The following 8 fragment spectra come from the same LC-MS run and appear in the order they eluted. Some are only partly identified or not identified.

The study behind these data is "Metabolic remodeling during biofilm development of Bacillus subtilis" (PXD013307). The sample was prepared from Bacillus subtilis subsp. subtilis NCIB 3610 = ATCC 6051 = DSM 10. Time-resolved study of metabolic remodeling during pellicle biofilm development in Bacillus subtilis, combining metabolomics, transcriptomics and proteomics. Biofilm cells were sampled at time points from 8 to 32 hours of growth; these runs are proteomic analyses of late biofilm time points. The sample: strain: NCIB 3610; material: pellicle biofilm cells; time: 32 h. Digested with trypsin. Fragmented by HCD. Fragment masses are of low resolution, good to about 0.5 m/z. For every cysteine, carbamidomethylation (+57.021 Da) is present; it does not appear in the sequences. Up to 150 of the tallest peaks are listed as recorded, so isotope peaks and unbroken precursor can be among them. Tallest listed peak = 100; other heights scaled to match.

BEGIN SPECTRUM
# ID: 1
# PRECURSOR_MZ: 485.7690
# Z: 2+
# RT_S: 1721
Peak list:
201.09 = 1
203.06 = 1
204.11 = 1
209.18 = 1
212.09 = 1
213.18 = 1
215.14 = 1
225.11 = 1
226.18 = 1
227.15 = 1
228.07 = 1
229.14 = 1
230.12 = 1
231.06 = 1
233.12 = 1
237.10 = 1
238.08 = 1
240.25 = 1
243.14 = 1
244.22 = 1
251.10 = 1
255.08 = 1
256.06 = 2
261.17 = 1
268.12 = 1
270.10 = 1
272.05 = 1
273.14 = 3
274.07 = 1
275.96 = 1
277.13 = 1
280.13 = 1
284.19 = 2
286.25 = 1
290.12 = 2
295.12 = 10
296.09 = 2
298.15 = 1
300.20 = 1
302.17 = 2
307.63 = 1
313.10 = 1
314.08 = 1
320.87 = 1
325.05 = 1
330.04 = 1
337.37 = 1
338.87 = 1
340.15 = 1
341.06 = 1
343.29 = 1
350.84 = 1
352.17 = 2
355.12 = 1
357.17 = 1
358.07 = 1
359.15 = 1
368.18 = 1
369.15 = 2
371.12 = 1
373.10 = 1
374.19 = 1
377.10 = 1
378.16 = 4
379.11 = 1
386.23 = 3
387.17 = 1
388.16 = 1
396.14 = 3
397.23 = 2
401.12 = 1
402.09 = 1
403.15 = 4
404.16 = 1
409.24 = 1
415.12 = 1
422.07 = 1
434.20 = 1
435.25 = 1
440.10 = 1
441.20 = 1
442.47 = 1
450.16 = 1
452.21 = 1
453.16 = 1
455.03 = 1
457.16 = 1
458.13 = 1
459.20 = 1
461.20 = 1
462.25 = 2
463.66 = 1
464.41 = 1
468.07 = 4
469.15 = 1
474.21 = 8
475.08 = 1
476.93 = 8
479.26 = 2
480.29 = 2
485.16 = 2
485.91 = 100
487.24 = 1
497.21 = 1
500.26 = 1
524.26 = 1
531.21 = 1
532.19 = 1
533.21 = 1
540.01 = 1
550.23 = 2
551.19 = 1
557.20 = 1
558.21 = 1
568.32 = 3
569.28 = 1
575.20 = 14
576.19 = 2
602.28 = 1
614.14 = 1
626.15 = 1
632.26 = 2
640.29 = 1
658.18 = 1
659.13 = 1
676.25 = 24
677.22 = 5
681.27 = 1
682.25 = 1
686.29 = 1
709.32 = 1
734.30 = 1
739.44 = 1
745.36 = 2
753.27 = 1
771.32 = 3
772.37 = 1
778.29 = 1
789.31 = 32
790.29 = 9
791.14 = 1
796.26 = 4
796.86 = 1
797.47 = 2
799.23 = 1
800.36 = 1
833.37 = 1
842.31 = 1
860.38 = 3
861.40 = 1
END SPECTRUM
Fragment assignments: no assignments
Peptide: unassigned
Measured neutral mass: 969.523 Da

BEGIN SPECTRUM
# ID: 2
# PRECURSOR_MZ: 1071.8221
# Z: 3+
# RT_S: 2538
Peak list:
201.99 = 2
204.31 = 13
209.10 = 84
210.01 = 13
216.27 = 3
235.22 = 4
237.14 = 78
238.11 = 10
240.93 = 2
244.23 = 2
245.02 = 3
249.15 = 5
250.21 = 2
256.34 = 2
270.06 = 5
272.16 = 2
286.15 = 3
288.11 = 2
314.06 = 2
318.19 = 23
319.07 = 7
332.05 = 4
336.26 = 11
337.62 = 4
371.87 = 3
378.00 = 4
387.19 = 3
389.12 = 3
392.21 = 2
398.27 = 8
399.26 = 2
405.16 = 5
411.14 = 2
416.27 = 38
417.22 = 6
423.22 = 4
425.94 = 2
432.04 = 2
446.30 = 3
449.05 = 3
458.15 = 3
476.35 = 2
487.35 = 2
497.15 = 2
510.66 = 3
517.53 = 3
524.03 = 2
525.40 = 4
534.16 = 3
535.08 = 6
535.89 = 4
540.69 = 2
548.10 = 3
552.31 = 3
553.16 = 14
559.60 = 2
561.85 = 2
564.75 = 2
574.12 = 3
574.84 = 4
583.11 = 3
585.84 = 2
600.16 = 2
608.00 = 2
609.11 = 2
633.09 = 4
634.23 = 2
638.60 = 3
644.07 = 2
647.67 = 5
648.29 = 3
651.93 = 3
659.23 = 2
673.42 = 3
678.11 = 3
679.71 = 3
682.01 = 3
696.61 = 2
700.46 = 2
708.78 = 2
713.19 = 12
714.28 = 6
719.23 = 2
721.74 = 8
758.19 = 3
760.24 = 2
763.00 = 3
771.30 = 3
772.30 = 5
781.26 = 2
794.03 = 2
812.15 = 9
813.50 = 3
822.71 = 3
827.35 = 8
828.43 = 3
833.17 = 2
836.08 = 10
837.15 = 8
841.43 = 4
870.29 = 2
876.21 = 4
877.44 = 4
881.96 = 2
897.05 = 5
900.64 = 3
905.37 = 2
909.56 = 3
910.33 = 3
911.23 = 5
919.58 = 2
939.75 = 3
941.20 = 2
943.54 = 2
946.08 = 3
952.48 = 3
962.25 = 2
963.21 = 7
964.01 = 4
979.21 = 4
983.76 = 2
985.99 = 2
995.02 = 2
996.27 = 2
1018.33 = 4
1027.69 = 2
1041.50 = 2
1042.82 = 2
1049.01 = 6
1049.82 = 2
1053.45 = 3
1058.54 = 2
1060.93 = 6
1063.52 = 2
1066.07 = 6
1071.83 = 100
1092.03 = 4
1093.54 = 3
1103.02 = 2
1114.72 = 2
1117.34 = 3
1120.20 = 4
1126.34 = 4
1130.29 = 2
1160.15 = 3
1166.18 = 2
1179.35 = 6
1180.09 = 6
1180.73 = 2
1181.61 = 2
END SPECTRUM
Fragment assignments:
* 204.31 = y2+
* 209.10 = a2+
* 237.14 = b2+
* 318.19 = b3-H2O+
* 336.26 = b3+
* 398.27 = y4-H2O+
* 399.26 = y4-H2O+ isotope
* 416.27 = y4+
* 417.22 = y4+ isotope
* 423.22 = b4+
* 553.16 = y5+
* 713.19 = y6+
* 714.28 = y6+ isotope
* 721.74 = b13++
* 836.08 = y14++ or b15++
* 876.21 = y7+
* 963.21 = y8+
* 1179.35 = y10+
Peptide: HVVSEAGRPDVFFTEFTNSESYCHPDGK as its M+1 isotope
Est. probability: 98%
Elemental formula: C141H202N38O47S; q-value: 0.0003; Measured neutral mass: 3212.444 Da (M+1 peak); Residues the ladder does not order: H1-V2, E5-F13, T14-N18, S19-E20, P25-D26, G27-K28

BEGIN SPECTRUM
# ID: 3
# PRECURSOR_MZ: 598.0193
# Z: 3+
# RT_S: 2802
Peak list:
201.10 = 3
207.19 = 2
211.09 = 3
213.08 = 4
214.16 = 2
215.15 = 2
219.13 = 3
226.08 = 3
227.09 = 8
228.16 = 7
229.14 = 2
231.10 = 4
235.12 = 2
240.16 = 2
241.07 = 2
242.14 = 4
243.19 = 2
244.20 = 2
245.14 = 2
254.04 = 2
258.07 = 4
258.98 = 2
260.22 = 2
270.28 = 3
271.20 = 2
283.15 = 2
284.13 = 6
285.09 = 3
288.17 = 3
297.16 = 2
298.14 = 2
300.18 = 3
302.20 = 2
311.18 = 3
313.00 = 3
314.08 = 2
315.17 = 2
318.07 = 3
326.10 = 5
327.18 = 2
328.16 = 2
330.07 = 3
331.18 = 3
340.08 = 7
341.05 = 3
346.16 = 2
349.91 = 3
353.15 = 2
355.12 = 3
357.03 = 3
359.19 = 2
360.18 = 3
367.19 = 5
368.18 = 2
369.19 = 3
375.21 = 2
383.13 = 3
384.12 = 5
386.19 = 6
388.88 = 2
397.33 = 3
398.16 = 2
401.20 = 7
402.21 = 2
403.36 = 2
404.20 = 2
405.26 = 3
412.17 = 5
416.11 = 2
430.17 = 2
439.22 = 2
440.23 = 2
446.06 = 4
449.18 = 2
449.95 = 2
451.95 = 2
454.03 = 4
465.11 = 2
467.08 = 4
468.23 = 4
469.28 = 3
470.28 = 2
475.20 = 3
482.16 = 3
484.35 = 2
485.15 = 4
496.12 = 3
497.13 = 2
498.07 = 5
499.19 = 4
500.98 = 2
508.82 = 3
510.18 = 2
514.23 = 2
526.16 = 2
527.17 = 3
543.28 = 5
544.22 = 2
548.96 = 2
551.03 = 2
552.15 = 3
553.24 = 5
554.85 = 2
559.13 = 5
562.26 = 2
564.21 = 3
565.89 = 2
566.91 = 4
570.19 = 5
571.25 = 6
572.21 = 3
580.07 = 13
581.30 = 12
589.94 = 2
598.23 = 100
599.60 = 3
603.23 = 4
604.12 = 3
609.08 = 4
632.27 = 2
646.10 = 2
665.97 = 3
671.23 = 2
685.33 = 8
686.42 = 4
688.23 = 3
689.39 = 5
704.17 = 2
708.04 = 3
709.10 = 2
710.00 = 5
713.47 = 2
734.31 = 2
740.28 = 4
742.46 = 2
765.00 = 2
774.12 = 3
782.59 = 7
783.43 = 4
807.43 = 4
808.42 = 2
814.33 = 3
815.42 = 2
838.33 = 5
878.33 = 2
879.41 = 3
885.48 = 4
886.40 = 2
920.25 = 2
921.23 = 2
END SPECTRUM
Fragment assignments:
* 242.14 = b2+
* 288.17 = y2+
* 311.18 = a3+
* 401.20 = y3+
* 402.21 = y3+ isotope
* 468.23 = b4+
* 514.23 = y4+
* 571.25 = y5+
* 572.21 = y5+ isotope
* 685.33 = y6+
* 686.42 = y6+ isotope
* 807.43 = b7+
* 808.42 = b7+ isotope
* 814.33 = y7+
* 885.48 = y8+
* 886.40 = y8+ isotope
Peptide: LKPEIPEVAENGILIR as its M+1 isotope
Est. probability: 98%
Elemental formula: C81H139N21O24; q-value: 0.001; Measured neutral mass: 1791.036 Da (M+1 peak); Residues the ladder does not order: L1-K2, P3-E4, I5-E7, I15-R16

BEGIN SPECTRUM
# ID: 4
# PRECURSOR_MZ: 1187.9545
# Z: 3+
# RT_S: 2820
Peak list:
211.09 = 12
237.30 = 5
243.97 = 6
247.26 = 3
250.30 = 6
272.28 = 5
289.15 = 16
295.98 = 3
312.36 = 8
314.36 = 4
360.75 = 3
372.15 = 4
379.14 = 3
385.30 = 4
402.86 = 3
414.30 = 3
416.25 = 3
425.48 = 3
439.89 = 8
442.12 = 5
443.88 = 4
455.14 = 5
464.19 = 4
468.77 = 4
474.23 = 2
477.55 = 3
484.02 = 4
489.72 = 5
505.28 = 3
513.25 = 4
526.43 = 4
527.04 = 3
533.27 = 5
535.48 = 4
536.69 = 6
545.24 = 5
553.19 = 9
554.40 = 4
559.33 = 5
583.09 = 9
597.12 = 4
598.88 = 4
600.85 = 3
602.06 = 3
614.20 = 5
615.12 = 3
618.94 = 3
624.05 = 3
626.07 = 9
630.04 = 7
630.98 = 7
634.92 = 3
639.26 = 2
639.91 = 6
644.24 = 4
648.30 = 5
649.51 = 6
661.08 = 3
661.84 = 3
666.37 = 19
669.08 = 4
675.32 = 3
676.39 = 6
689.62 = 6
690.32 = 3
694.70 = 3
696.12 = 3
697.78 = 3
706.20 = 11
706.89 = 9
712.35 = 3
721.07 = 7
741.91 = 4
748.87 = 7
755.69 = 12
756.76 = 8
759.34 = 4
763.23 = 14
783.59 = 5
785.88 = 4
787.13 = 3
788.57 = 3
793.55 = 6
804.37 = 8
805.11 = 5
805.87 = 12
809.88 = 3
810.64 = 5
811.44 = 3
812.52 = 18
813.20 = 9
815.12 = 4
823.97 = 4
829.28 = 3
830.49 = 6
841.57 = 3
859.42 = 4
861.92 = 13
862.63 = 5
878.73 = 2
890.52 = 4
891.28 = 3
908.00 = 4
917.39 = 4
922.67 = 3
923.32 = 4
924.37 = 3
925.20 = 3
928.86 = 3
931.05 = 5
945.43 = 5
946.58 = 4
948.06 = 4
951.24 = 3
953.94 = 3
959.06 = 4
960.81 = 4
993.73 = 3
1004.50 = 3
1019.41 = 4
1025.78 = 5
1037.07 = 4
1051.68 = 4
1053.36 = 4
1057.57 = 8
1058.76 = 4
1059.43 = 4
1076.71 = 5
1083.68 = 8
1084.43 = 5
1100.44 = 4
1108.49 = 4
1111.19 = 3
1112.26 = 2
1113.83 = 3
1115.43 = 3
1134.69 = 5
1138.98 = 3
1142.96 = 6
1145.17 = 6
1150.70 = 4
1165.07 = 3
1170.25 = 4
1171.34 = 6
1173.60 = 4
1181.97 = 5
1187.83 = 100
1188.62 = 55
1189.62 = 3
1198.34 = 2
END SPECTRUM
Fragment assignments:
* 211.09 = b2+
* 289.15 = y3+
* 533.27 = y5+
* 553.19 = b5+
* 639.91 = b11++
* 666.37 = b6+
* 689.62 = b12++
* 812.52 = b14++
* 861.92 = b15++
* 890.52 = b16++
* 923.32 = y8+
* 924.37 = y8+ isotope
* 1083.68 = b20++
Peptide: IPVDKLPHLQHVFVVGGEAESGTNIINYDEAAK as its M+1 isotope
Est. probability: 98%
Elemental formula: C160H250N42O50; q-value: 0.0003; Measured neutral mass: 3560.842 Da (M+1 peak); Residues the ladder does not order: I1-P2, V3-K5, P7-H11, F13-V14, G17-E20, S21-I25, I26-Y28, D29-E30, A31-K33

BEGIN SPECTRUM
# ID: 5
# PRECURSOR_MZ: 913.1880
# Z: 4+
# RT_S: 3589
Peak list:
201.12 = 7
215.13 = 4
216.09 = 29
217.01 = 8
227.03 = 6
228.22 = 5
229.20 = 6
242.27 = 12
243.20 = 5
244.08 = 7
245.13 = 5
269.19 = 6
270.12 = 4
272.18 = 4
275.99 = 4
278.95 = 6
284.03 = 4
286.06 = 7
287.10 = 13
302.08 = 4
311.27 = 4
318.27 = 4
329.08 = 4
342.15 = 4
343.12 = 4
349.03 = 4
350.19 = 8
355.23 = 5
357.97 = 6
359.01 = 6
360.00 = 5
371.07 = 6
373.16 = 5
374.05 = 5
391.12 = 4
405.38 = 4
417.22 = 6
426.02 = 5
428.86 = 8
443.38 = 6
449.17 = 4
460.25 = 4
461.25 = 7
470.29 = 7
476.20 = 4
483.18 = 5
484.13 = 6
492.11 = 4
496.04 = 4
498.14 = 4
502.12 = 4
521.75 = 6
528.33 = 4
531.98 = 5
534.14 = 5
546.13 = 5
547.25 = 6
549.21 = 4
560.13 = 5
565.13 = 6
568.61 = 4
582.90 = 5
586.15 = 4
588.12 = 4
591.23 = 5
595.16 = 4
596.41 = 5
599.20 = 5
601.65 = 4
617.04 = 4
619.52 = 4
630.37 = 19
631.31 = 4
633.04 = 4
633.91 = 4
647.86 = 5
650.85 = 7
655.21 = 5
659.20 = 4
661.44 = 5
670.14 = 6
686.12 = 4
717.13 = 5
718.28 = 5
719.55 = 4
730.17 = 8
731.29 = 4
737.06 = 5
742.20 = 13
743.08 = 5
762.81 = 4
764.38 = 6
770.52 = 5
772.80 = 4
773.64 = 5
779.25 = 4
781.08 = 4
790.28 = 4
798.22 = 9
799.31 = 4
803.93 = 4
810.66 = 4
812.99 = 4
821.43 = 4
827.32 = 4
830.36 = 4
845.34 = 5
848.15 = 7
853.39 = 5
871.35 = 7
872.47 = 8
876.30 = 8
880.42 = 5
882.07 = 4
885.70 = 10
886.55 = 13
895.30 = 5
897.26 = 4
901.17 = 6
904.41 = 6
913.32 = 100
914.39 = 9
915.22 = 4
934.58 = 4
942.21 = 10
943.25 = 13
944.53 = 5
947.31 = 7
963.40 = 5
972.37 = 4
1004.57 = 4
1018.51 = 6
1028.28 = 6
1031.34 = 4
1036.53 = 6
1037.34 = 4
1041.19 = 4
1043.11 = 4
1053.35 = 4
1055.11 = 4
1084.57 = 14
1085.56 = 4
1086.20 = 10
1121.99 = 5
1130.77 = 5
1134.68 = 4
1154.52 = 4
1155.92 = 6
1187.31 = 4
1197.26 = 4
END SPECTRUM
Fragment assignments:
* 216.09 = b2+
* 287.10 = b3+
* 461.25 = y4+
* 565.13 = b5+
* 655.21 = y6+
* 742.20 = y7+
* 743.08 = y7+ isotope
* 871.35 = y8+
* 885.70 = y16++
* 942.21 = y9+
* 943.25 = y17++
* 1036.53 = y18++
* 1086.20 = y19++
* 1154.52 = y11+
Peptide: NTAYDLGIALEDMAVWDPM(+15.99)KDELVAESGHTNVK as its M+1 isotope
Est. probability: 98%
Elemental formula: C158H246N40O55S2; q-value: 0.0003; Measured neutral mass: 3648.723 Da (M+1 peak); Residues the ladder does not order: N1-T2, Y4-D5, L6-A14, P18-E22, L23-V24, G28-H29, T30-K33

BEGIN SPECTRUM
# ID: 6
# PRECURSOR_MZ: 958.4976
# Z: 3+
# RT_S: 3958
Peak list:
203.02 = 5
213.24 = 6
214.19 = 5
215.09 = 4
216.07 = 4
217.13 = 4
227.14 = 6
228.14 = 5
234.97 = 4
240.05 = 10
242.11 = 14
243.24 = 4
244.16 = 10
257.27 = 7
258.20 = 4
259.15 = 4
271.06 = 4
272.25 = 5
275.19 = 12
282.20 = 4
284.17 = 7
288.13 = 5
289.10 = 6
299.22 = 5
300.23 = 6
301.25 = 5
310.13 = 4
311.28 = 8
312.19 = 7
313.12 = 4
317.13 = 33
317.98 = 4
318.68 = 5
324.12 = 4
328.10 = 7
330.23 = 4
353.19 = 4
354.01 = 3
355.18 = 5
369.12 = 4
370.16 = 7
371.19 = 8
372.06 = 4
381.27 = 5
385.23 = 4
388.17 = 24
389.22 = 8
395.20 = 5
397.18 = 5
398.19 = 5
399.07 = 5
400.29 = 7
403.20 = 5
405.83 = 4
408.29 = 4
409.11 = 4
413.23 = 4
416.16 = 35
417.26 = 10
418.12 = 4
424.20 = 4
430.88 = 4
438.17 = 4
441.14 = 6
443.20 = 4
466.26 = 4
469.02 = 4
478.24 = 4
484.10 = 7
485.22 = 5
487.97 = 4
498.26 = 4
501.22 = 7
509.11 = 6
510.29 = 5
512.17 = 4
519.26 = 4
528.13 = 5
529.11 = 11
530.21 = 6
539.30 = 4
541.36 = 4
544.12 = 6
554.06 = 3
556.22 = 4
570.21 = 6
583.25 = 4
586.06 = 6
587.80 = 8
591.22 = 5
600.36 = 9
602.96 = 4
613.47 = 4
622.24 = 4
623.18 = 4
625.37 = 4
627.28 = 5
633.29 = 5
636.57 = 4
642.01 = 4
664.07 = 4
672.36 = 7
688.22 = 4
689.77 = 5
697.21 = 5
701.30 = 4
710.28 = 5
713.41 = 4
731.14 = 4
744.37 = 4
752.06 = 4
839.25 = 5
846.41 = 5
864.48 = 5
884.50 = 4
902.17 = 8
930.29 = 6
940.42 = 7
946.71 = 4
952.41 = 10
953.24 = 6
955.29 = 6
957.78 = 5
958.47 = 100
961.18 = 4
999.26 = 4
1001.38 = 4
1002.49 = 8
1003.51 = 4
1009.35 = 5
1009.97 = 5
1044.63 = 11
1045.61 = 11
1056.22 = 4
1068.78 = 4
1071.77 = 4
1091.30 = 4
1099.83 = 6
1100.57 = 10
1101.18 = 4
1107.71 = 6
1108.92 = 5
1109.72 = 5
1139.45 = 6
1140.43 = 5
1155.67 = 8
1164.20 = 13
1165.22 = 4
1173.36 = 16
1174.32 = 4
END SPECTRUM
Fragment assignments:
* 203.02 = b2+
* 275.19 = y2+
* 317.13 = b3+
* 388.17 = y3+
* 389.22 = y3+ isotope
* 416.16 = b4+
* 417.26 = b4+ isotope
* 501.22 = y4+
* 529.11 = b5+
* 600.36 = y5+
* 846.41 = y7+
* 902.17 = y15++
* 1002.49 = y9+
* 1003.51 = y9+ isotope
* 1044.63 = y18++
* 1139.45 = y10+
Peptide: DSNVIQQALTNAEYWHGVMDVIIKK as its M+1 isotope
Est. probability: 95%
Elemental formula: C128H202N34O39S; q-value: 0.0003; Measured neutral mass: 2872.471 Da (M+1 peak); Residues the ladder does not order: D1-S2, A8-T10, N11-W15, G17-V18, M19-D20

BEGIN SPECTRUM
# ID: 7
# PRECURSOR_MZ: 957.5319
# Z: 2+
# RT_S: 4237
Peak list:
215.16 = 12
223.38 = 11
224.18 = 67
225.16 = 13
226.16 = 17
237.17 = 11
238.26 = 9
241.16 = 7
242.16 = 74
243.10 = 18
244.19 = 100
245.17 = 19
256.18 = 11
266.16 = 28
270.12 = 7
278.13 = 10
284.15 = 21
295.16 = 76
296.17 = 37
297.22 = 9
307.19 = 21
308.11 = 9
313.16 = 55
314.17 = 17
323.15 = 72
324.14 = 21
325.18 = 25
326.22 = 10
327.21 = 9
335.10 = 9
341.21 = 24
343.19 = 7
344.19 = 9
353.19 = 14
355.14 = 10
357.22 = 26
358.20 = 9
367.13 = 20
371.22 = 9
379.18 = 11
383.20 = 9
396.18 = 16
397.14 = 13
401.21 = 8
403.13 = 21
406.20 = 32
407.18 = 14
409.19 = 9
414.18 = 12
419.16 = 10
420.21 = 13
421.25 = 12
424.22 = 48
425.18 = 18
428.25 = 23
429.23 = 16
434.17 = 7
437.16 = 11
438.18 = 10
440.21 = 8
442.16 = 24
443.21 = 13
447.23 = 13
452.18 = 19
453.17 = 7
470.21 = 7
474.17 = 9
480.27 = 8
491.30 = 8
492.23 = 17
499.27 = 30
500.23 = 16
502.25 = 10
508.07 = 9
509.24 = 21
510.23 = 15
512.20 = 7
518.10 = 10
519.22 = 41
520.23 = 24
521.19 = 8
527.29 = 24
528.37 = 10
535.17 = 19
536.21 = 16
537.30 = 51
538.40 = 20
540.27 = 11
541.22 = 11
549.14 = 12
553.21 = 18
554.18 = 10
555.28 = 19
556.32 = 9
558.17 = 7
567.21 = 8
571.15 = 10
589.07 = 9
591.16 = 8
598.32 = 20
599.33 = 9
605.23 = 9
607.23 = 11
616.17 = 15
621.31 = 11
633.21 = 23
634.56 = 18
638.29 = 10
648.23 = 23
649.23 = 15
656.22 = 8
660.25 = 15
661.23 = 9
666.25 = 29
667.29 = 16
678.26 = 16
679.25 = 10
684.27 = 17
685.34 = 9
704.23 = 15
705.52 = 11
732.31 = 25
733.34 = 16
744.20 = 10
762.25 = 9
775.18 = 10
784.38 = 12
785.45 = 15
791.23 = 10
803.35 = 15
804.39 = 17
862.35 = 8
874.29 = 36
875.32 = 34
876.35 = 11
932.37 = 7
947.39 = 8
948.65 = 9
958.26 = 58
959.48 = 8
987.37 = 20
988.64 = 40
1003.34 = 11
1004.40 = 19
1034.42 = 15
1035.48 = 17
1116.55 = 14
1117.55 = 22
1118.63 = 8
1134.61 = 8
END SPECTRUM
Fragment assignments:
* 224.18 = b3-H2O+
* 226.16 = y2-H2O+
* 242.16 = b3+
* 244.19 = y2+
* 313.16 = a4+
* 323.15 = b4-H2O+
* 341.21 = b4+
* 357.22 = y3+
* 358.20 = y3+ isotope
* 414.18 = a5+
* 424.22 = b5-H2O+
* 425.18 = b5-H2O+ isotope
* 428.25 = y4+
* 442.16 = b5+
* 499.27 = y5+
* 527.29 = a6+
* 537.30 = b6-H2O+
* 538.40 = b6-H2O+ isotope
* 555.28 = b6+
* 556.32 = b6+ isotope
* 567.21 = y10++
* 598.32 = y6+
* 599.33 = y6+ isotope
* 684.27 = b7+
* 685.34 = b7+ isotope
* 784.38 = y7+
* 948.65 = precursor-H2O++
Peptide: GPSVTIEPVSYWVAALPK
Est. probability: 90%
Elemental formula: C91H140N20O25; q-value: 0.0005; Measured neutral mass: 1913.049 Da; Termini: one end was not made by the enzyme; Residues the ladder does not order: G1-S3, V9-Y11, P17-K18

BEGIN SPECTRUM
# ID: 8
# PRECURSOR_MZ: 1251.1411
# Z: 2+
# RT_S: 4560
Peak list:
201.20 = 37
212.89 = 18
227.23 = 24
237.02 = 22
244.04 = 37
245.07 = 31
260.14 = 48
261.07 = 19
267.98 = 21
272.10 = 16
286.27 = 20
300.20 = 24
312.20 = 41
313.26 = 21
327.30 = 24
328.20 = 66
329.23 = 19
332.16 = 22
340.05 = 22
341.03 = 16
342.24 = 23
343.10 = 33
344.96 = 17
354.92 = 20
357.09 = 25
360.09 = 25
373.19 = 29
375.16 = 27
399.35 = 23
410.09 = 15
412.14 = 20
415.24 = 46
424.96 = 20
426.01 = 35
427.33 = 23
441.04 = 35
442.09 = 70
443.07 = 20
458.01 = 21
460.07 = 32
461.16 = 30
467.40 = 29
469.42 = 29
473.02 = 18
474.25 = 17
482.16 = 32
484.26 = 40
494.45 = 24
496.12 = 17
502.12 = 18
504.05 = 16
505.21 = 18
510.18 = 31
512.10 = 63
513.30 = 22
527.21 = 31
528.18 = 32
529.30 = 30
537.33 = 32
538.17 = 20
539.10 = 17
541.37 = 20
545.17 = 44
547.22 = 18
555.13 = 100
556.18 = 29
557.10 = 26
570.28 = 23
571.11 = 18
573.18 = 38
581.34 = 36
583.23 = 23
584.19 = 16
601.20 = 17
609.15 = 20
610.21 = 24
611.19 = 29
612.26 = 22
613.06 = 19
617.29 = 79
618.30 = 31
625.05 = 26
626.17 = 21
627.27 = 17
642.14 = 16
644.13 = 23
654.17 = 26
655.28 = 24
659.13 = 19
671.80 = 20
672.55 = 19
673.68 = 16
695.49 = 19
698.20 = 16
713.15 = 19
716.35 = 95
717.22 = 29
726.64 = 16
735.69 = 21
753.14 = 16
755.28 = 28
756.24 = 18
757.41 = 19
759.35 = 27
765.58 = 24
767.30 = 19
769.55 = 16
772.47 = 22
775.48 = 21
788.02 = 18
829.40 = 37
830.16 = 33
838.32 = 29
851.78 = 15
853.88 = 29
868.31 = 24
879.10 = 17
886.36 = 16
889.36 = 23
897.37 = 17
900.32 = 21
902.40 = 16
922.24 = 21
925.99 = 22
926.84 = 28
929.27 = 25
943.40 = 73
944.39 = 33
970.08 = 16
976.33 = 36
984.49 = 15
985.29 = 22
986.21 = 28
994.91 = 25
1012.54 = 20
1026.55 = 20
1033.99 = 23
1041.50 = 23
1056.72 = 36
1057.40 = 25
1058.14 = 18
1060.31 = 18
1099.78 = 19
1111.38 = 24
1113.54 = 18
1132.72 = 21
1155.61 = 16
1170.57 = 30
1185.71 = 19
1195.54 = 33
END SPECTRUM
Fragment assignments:
* 244.04 = b3+
* 260.14 = y2+
* 375.16 = y3+
* 442.09 = b5-H2O+
* 443.07 = b5-H2O+ isotope
* 460.07 = b5+
* 545.17 = a6+
* 555.13 = b6-H2O+
* 556.18 = b6-H2O+ isotope
* 573.18 = b6+
* 617.29 = y5+
* 618.30 = y5+ isotope
* 654.17 = b7-H2O+
* 716.35 = y6+
* 717.22 = y6+ isotope
* 829.40 = y7+
* 900.32 = b9+
* 943.40 = y8+
* 944.39 = y8+ isotope
* 1056.72 = y9+
Peptide: AGDESIVDLSDNDIINIVLEDLK as its M+1 isotope
Est. probability: 98%
Elemental formula: C107H178N26O42; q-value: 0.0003; Measured neutral mass: 2500.268 Da (M+1 peak); Residues the ladder does not order: A1-D3, E4-S5, V7-L9, S10-I14, L19-E20, L22-K23